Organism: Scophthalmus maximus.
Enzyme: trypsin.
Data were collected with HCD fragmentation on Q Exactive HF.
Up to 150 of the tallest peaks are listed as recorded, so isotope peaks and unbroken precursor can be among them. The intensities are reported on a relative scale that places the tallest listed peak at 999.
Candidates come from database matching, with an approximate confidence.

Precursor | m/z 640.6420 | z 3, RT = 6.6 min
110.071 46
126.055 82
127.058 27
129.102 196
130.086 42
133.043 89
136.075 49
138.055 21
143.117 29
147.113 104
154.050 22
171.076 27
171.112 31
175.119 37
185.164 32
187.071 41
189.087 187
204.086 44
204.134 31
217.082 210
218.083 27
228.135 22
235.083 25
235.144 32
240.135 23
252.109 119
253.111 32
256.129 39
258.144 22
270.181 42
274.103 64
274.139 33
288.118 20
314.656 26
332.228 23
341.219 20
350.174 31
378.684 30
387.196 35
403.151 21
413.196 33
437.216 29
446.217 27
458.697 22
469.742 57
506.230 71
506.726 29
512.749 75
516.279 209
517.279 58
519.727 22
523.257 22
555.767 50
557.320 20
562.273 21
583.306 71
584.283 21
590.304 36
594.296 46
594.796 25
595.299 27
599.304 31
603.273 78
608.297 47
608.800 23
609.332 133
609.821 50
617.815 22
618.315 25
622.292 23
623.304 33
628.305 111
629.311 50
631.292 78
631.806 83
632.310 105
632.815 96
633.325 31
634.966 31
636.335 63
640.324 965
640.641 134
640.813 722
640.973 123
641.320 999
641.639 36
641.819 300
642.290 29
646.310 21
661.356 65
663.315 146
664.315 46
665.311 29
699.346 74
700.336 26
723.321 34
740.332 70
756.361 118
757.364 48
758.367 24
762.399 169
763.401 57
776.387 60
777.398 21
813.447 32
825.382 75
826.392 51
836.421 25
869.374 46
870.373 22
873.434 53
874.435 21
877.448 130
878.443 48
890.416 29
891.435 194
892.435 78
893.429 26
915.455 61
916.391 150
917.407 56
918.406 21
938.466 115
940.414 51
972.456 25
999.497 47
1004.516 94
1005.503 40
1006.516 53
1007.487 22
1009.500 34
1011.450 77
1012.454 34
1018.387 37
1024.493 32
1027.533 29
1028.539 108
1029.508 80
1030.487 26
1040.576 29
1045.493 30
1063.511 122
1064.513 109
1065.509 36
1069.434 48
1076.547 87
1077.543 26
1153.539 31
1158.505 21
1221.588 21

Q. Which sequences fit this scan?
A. {"RVEQDAGC[Carbamidomethyl]LETAEEGKK": "99%"}

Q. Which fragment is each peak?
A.
- y(1) +K, 147.113
- y(3) +GK, 332.228
- y(5) +EE, 590.304
- y(6) +A, 661.356
- y(7) +T, 762.399
- y(8) +E, 891.435
- y(8)^2+, 446.217
- y(9) +L, 1004.516
- y(11) +GC[Carbamidomethyl], 1221.588
- b(5), 628.305
- b(5)^2+, 314.656
- b(6) +A, 699.346
- b(6)^2+, 350.174
- b(7) +G, 756.361
- b(7)^2+, 378.684
- b(8) +C[Carbamidomethyl], 916.391
- b(8)^2+, 458.697
- b(10) +LE, 1158.505
- y(1)-H2O, 129.102
- y(1)-NH3, 130.086
- y(8)-H2O, 873.434
- y(8)-H2O^2+, 437.216
- b(9)-H2O, 1011.450
- b(9)-H2O^2+, 506.230
- p-NH3^3+, 634.966
- p^3+, 640.641
- Imm-C(cam), 133.043
- b(5) isotope, 629.311
- p^3+ isotope, 640.973
- b(7) isotope, 757.364
- b(7) 2nd isotope, 758.367
- y(7) isotope, 763.401
- y(8)-H2O isotope, 874.435
- y(8) isotope, 892.435
- b(9)-H2O isotope, 1012.454
Apparently also in the isolation window: GLVAAEHPDSER, charge 2, m/z 640.82; its peaks: b(2) 171.112, y(1) 175.119, b(3) 270.181, b(4) 341.219, y(5) 603.273, y(6) 740.332, y(7) 869.374, y(8) 940.414